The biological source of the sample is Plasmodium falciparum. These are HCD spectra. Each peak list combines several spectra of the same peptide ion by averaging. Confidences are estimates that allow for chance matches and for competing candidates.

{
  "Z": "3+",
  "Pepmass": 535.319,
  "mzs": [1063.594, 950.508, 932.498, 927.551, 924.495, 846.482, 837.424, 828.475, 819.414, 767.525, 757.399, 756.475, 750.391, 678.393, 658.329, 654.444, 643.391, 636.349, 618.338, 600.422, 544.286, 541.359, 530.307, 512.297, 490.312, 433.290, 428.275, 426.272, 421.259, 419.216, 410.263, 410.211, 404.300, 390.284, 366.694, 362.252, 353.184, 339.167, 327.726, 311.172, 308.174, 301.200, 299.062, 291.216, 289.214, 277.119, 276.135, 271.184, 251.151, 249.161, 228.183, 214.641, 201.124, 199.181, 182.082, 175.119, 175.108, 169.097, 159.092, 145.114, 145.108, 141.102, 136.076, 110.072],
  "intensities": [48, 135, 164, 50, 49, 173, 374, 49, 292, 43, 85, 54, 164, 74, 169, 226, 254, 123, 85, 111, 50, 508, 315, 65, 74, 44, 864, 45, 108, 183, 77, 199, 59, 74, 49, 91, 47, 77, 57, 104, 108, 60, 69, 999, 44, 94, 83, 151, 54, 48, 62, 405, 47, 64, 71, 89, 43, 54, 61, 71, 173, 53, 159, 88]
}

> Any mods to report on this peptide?
Yes, an iTRAQ 4-plex tag on the N-terminus and an iTRAQ 4-plex tag on K11.

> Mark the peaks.
| m/z | ion |
|---|---|
| 291.216 | y1 |
| 428.275 | y2 |
| 214.641 | y2++ |
| 541.359 | y3 |
| 271.184 | y3++ |
| 654.444 | y4 |
| 327.726 | y4++ |
| 767.525 | y5 |
| 308.174 | b1 |
| 421.259 | b2 |
| 636.349 | b4 |
| 750.391 | b5 |
| 837.424 | b6 |
| 950.508 | b7 |
| 1063.594 | b8 |
| 410.263 | y2-H2O |
| 618.338 | b4-H2O |
| 819.414 | b6-H2O |
| 932.498 | b7-H2O |
| 201.124 | internal SL |
| 251.151 | internal IH |
| 110.072 | imm. H |
| 136.076 | imm. Y |
| 145.108 | cleaved tag |

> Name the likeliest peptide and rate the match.
* (+144.10)-YINTNSLIIHK(+144.10)	confident, 99%